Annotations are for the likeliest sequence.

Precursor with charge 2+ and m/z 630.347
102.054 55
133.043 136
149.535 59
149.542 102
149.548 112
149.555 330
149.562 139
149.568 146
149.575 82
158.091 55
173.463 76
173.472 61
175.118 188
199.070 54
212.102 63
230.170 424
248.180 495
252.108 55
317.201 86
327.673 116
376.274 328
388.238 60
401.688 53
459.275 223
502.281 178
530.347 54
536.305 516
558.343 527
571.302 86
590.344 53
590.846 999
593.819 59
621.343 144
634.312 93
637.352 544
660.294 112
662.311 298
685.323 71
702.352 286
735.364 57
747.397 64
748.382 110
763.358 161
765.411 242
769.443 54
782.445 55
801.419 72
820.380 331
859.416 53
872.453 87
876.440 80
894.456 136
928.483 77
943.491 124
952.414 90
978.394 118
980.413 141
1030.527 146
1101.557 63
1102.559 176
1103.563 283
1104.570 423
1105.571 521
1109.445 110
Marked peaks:
175.118  y1
702.352  y7
801.419  y8
872.453  y9
943.491  y10
317.201  b1
388.238  b2
459.275  b3
558.343  b4
769.443  b6
158.091  y1-NH3
685.323  y7-NH3
530.347  a4
621.343  precursor-H2O 2+
230.170  intact tag
Possible sequences:
1) [TMT6plex]-SAAVPNASGTR (0.99)
Molecular formula: C49[13C]4H91N16[15N]O18 | Cleavages seen: 6 of 10 | Protein: Chromatin modification-related protein EAF6 (CTHT_0056650, G0SCB7) | Location: 217-227 | Taxon: Chaetomium thermophilum | Precursor neutral mass: 1258.679 Da | Order taken from the database: P5-N6, A7-T10

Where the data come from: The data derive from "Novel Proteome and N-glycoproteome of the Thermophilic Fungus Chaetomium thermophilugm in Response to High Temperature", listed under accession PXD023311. Taxonomy: Thermochaetoides thermophila. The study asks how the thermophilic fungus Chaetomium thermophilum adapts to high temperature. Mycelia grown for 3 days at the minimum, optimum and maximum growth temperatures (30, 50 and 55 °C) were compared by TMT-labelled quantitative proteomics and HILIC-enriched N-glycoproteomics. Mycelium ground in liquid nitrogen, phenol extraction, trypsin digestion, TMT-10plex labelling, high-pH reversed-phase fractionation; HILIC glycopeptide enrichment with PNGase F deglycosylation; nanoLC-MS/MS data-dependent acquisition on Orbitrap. Sample conditions: strain: CGMCC 3.17990; material: mycelium; medium: CCM medium; time: 3 days growth; temperature: 30, 50 and 55 °C mixed in one TMT set; fraction: 11. Protein digestion was performed with trypsin. Acquisition details: instrument Q Exactive Plus, fragmentation HCD.